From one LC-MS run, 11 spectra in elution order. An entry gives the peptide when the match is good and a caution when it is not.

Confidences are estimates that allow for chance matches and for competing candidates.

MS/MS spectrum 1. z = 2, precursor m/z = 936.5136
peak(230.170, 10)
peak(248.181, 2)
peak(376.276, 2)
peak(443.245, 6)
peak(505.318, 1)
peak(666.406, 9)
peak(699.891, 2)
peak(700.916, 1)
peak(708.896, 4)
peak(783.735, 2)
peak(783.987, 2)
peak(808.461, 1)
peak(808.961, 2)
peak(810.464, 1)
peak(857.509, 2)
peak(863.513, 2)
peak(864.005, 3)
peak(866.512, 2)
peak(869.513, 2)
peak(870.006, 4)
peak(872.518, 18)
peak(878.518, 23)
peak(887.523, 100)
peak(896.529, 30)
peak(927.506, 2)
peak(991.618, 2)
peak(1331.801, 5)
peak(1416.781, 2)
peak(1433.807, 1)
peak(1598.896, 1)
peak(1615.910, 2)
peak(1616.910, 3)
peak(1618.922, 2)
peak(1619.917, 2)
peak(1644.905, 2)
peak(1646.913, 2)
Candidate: [TMT6plex]-GSS[Phospho]PSRK[TMT6plex]EEK[TMT6plex] - 98%
Mods: a TMT 6/10/11-plex tag on the N-terminus, phosphorylation on S3, a TMT 6/10/11-plex tag on K7 and a TMT 6/10/11-plex tag on K10 | Share of listed intensity explained: 55% | Protein's organism: Mus musculus
Peak labels:
y1 376.276
y2 505.318
y4 991.618
y7 1331.801
y7++ 666.406
y8-H3PO4++ 700.916
b3-H3PO4 443.245
b9-H3PO4++ 699.891
parent-H3PO4++ 887.523
parent-H2O++ 927.506
intact tag 230.170

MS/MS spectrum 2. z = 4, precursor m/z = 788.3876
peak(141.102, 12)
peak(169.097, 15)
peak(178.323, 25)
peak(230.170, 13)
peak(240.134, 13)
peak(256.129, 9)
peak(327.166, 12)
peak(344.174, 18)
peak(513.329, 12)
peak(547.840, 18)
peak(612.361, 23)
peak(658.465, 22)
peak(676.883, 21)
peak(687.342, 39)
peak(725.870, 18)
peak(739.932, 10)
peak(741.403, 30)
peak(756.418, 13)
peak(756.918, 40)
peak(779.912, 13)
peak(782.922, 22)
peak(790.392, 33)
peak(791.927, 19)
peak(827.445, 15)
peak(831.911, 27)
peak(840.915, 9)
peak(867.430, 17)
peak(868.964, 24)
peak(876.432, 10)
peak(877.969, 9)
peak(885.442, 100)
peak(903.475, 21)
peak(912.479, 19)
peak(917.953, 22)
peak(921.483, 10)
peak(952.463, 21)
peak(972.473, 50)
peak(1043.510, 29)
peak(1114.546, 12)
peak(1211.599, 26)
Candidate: [TMT6plex]-AK[TMT6plex]PAAQS[Phospho]EEETATSPAASPTPQSAER - 99%
Mods: a TMT 6/10/11-plex tag on the N-terminus, a TMT 6/10/11-plex tag on K2 and phosphorylation on S7 | Share of listed intensity explained: 76% | Protein's organism: Mus musculus
Peak labels:
y6 687.342
y6++ 344.174
y8 885.442
y9 972.473
y10 1043.510
y11 1114.546
y12 1211.599
b2 658.465
b6++ 513.329
b9++ 725.870
b10++ 790.392
b11++ 840.915
b12++ 876.432
y8-H2O 867.430
b7-H3PO4++ 547.840
b8-H3PO4++ 612.361
b9-H3PO4++ 676.883
b10-H3PO4++ 741.403
b11-H3PO4++ 791.927
b11-H2O++ 831.911
b12-H3PO4++ 827.445
b13-H3PO4++ 877.969
b13-H2O++ 917.953
b14-H3PO4++ 921.483
internal PA-CO 141.102
internal PA 169.097
internal PAA 240.134
internal SPA 256.129
internal TPQ 327.166
intact tag 230.170

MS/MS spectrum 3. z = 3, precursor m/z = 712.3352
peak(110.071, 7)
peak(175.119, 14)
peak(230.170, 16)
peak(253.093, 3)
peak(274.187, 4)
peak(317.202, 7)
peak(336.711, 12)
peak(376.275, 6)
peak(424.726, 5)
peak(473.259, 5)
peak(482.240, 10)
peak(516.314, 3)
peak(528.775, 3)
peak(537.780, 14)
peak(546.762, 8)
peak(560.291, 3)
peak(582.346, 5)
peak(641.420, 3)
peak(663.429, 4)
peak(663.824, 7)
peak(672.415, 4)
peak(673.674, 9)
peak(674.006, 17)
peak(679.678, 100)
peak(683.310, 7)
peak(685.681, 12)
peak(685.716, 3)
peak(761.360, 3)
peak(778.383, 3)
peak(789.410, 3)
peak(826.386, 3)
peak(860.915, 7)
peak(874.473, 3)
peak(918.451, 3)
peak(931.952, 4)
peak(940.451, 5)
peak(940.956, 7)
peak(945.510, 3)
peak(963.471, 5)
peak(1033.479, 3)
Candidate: [TMT6plex]-SPS[Phospho]VEHDEASDLEVRR - 95%
Mods: a TMT 6/10/11-plex tag on the N-terminus and phosphorylation on S3 | Share of listed intensity explained: 73% | Protein's organism: Mus musculus
Peak labels:
y1 175.119
y5 672.415
y5++ 336.711
y7 874.473
y8 945.510
y8++ 473.259
y9++ 537.780
y11++ 663.824
b1 317.202
y9-H2O++ 528.775
y15-H3PO4++ 860.915
b4-H3PO4 582.346
b6-H3PO4++ 424.726
b7-H3PO4 963.471
b7-H3PO4++ 482.240
b8-H3PO4++ 546.762
b11-H3PO4++ 683.310
b15-H3PO4++ 931.952
parent-H3PO4+++ 679.678
internal HD 253.093
imm(H) 110.071
intact tag 230.170

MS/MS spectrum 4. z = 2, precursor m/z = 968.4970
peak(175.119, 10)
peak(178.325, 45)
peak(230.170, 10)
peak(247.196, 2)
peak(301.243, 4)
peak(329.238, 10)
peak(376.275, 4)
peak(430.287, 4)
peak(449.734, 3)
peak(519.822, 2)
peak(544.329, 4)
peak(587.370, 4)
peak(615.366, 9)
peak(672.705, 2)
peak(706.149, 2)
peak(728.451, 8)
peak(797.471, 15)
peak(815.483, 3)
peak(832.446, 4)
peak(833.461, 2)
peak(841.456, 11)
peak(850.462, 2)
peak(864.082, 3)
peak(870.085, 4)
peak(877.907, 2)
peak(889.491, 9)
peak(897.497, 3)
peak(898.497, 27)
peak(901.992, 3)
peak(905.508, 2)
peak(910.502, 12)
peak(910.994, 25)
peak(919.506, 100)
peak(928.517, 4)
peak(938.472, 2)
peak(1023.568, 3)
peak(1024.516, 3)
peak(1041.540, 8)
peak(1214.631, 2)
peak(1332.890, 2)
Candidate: [TMT6plex]-VTNAIS[Phospho]PESSPGVGRR - 95%
Mods: a TMT 6/10/11-plex tag on the N-terminus and phosphorylation on S6 | Share of listed intensity explained: 52% | Protein's organism: Mus musculus
Peak labels:
y1 175.119
y10 1041.540
b1 329.238
b2 430.287
b3 544.329
b4 615.366
b5 728.451
y10-NH3 1024.516
b6-H3PO4 797.471
b8-H3PO4 1023.568
b15-H3PO4++ 832.446
a1 301.243
a4 587.370
parent-H3PO4++ 919.506
intact tag 230.170

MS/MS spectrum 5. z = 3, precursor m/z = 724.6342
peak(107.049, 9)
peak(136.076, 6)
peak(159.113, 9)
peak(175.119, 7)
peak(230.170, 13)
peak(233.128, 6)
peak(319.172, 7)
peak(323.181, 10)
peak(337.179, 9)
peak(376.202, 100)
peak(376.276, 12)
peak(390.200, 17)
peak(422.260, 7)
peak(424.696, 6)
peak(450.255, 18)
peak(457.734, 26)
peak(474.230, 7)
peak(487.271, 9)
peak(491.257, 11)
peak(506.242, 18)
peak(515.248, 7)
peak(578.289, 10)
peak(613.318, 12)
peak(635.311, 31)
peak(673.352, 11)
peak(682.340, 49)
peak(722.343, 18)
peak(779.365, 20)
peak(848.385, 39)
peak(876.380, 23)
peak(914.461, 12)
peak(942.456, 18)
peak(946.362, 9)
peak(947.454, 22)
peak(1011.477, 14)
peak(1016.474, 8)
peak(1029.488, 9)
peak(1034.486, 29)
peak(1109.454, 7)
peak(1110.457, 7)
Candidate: [TMT6plex]-GYYS[Phospho]PYSVS[Phospho]GSGSTAGSR - 99%
Mods: a TMT 6/10/11-plex tag on the N-terminus, phosphorylation on S4 and phosphorylation on S9 | Share of listed intensity explained: 55% | Protein's organism: Mus musculus
Peak labels:
y1 175.119
y3 319.172
y5 491.257
y6 578.289
y7 635.311
y8 722.343
y9 779.365
y10 946.362
b2 450.255
b3 613.318
y5-NH3 474.230
y10-H3PO4 848.385
y10-H3PO4++ 424.696
y11-H3PO4 947.454
y12-H3PO4 1034.486
b4-H3PO4 682.340
b6-H3PO4 942.456
b7-H3PO4 1029.488
b7-H2O 1109.454
a2 422.260
imm(Y) 136.076
intact tag 230.170
b7-H2O isotope 1110.457

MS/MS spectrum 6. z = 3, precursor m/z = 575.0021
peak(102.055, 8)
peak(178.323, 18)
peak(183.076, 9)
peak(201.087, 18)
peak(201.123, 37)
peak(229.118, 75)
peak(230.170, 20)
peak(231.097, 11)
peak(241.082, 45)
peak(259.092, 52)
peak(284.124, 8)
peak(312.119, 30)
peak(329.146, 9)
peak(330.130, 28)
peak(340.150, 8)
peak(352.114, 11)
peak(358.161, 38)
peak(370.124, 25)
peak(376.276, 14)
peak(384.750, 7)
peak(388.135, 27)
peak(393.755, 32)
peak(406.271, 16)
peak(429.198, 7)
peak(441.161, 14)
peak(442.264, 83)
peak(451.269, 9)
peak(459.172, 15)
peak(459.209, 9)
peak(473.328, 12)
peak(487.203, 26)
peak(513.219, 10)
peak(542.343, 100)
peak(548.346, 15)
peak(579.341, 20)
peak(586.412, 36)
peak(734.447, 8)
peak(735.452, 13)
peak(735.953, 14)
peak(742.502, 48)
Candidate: [TMT6plex]-VT[Phospho]LSRDGVPLK[TMT6plex] - 50% or [TMT6plex]-VTLS[Phospho]RDGVPLK[TMT6plex] - 40%
Protein's organism: Mus musculus
Peak labels (best match):
y1 376.276
y3 586.412
y5 742.502
b5-H3PO4++ 384.750
b6-H3PO4++ 442.264
parent-H3PO4+++ 542.343
intact tag 230.170

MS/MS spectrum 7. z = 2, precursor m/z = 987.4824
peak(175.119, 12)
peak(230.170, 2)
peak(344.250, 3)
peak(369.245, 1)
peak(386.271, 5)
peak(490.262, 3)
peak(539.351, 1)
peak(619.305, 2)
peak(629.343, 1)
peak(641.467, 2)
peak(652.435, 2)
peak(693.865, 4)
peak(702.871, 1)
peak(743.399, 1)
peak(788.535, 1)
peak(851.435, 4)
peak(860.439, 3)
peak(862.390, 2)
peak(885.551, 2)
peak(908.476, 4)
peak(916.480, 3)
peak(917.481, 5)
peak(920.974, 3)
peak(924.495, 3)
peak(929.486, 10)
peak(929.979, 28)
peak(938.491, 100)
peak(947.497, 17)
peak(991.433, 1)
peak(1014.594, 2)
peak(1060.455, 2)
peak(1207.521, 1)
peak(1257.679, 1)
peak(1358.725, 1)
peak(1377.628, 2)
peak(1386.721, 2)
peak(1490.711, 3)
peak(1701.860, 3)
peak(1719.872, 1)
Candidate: [TMT6plex]-RIGIFS[Phospho]ENEEVTDR - 99%
Mods: a TMT 6/10/11-plex tag on the N-terminus and phosphorylation on S6 | Share of listed intensity explained: 65% | Protein's organism: Mus musculus
Peak labels:
y1 175.119
y4 490.262
y5 619.305
y7 862.390
y8 991.433
b1 386.271
y9-H3PO4 1060.455
y10-H3PO4 1207.521
y12-H3PO4 1377.628
y13-H3PO4 1490.711
b3-NH3 539.351
b4-NH3 652.435
b6-H3PO4 885.551
b7-H3PO4 1014.594
b9-H3PO4 1257.679
b9-H3PO4++ 629.343
b10-H3PO4 1386.721
b10-H3PO4++ 693.865
b11-H3PO4++ 743.399
b13-H3PO4 1701.860
b13-H3PO4++ 851.435
parent-H3PO4++ 938.491
intact tag 230.170

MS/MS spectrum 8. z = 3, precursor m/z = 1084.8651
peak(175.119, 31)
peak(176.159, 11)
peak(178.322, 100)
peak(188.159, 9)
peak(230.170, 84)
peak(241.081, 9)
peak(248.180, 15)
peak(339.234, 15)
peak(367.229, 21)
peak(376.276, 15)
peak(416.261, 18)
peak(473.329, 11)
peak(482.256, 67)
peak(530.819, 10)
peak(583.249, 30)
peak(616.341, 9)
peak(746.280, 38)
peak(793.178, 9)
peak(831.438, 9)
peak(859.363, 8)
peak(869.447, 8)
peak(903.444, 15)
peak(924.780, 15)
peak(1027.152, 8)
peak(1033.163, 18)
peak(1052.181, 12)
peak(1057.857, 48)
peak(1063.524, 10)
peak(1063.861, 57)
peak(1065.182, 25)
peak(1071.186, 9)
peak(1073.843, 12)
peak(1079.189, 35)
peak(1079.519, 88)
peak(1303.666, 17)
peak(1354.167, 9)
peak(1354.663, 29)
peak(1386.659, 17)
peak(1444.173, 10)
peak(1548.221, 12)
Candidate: [TMT6plex]-HDC[Methylthio]DLLREQYEEEQESK[TMT6plex]AELQR - 90%
Mods: a TMT 6/10/11-plex tag on the N-terminus, methylthio (MMTS) blocking on C3 and a TMT 6/10/11-plex tag on K17 | Share of listed intensity explained: 44% | Protein's organism: Mus musculus
Peak labels:
y1 175.119
y3 416.261
y5 616.341
y7++ 530.819
b1 367.229
b2 482.256
b4 746.280
b5 859.363
a1 339.234
parent-NH3+++ 1079.189
intact tag 230.170
parent-NH3+++ isotope 1079.519

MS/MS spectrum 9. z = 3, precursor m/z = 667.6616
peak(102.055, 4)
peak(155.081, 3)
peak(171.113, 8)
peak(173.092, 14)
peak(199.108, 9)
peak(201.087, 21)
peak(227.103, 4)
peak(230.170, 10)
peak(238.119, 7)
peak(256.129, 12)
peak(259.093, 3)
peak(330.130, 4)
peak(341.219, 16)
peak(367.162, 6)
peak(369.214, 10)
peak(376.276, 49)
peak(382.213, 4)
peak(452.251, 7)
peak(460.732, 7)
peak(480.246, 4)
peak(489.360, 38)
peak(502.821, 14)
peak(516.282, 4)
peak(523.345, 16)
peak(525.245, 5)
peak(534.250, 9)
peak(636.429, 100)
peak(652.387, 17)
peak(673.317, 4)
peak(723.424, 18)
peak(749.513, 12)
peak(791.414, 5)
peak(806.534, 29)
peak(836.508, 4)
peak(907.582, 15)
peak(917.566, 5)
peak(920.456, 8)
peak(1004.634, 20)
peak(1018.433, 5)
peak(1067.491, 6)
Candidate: [TMT6plex]-S[Phospho]YLSEEM[Oxidation]IAEFK[TMT6plex] - 75% or [TMT6plex]-SYLS[Phospho]EEM[Oxidation]IAEFK[TMT6plex] - 25%
Protein's organism: Mus musculus
Peak labels (best match):
y1 376.276
y2 523.345
y3 652.387
y4 723.424
y5 836.508
b3 673.317
b6 1018.433
b5-H3PO4 791.414
b6-H3PO4 920.456
b7-H3PO4 1067.491
imm(E) 102.055
intact tag 230.170

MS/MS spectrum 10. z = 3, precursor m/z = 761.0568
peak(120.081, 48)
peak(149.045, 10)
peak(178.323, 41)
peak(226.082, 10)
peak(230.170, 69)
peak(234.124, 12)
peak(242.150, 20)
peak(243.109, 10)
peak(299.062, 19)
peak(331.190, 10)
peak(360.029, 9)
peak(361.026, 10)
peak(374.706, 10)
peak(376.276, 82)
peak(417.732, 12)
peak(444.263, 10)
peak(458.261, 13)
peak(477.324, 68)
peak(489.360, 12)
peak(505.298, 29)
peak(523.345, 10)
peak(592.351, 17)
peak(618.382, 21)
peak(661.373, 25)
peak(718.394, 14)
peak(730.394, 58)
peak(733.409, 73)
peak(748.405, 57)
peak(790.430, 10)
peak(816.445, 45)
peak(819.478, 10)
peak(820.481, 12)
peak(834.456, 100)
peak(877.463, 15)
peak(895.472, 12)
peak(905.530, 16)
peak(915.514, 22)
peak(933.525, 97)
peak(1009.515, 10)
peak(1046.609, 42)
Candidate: [TMT6plex]-FQLDTVLQNFSS[Phospho]DTK[TMT6plex] - 95%
Mods: a TMT 6/10/11-plex tag on the N-terminus, phosphorylation on S12 and a TMT 6/10/11-plex tag on K15 | Share of listed intensity explained: 75% | Protein's organism: Mus musculus
Peak labels:
y1 376.276
y2 477.324
y3 592.351
b2 505.298
b3 618.382
b4 733.409
b5 834.456
b6 933.525
b7 1046.609
y4-H3PO4 661.373
y4-H3PO4++ 331.190
y5-H3PO4 748.405
y5-H3PO4++ 374.706
y6-H3PO4 895.472
y7-H3PO4 1009.515
b5-H2O 816.445
b6-H2O 915.514
a6 905.530
internal QL 242.150
internal QN 243.109
imm(F) 120.081
intact tag 230.170

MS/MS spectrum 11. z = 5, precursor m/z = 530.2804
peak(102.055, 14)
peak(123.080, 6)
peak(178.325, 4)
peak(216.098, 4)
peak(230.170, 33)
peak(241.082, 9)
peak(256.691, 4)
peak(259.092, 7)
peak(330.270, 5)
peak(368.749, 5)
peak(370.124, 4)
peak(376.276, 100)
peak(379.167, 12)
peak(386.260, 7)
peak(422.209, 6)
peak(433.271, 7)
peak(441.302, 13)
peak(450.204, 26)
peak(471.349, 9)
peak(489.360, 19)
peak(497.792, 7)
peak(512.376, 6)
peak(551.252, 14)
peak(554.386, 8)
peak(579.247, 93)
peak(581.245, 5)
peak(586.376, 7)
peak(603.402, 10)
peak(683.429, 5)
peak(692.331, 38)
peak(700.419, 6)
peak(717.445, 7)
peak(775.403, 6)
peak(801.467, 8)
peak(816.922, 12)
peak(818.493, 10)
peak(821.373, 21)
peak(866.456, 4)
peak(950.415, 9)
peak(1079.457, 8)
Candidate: [TMT6plex]-C[Methylthio]AELEEELK[TMT6plex]T[Phospho]VTNNLK[TMT6plex] - 99%
Mods: a TMT 6/10/11-plex tag on the N-terminus, methylthio (MMTS) blocking on C1, a TMT 6/10/11-plex tag on K9, phosphorylation on T10 and a TMT 6/10/11-plex tag on K16 | Share of listed intensity explained: 85% | Protein's organism: Mus musculus
Peak labels:
y1 376.276
y2 489.360
y3 603.402
y4 717.445
y5 818.493
b1 379.167
b2 450.204
b3 579.247
b4 692.331
b5 821.373
b6 950.415
b7 1079.457
b9++ 775.403
y2-H2O 471.349
y3-NH3 586.376
y4-NH3 700.419
y5-NH3 801.467
b10-H3PO4++ 816.922
b11-H3PO4++ 866.456
a2 422.209
a3 551.252
internal TN 216.098
internal EE-H2O 241.082
internal EE 259.092
imm(E) 102.055
intact tag 230.170

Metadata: Origin (species): Mus musculus. Enzymatic digestion was performed using trypsin. The instrument used was Orbitrap Fusion Lumos.